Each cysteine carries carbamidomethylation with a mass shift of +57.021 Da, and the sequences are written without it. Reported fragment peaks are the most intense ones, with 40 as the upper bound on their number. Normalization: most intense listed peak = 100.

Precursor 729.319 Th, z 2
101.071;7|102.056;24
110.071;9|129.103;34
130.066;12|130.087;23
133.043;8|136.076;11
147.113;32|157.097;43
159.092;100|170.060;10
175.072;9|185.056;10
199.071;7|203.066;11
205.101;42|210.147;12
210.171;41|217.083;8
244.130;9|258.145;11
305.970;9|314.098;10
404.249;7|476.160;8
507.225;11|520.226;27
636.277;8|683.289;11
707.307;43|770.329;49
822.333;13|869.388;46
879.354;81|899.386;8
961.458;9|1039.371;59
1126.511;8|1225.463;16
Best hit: DSESGIVSYDEEK
Probability correct: 0.99
Alternative assignments: none
Modified residues: none
Theoretical neutral mass: 1456.6205 Da
Bond coverage: 7 of 12
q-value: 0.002
Taxon: Clostridioides difficile
Observed mass: 1456.623 Da
Peak identities: 770.329 is y(6) | 869.388 is y(7) | 129.103 is y(1)-H2O | 147.113 is y(1) | 520.226 is y(4) | 102.056 is immonium E | 130.087 is y(1)-NH3 | 258.145 is y(2)-H2O | 683.289 is y(5) | 136.076 is immonium Y | 203.066 is b(2) | 314.098 is b(3)-H2O | 185.056 is b(2)-H2O | 175.072 is a(2) | 476.160 is b(5)
Likely interfering peptide: TMWCGDAECEAK [z=2] - 507.225 is y(4) | 707.307 is y(6) | 822.333 is y(7) | 879.354 is y(8) | 1225.463 is y(10)

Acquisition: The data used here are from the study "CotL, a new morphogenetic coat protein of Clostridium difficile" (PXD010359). Source organism: Clostridioides difficile 630. Recorded for this sample: strain: 630; material: spores; extract: total spore proteins, urea 8 M. Proteolysis was carried out with trypsin. Acquisition: HCD on Q Exactive HF.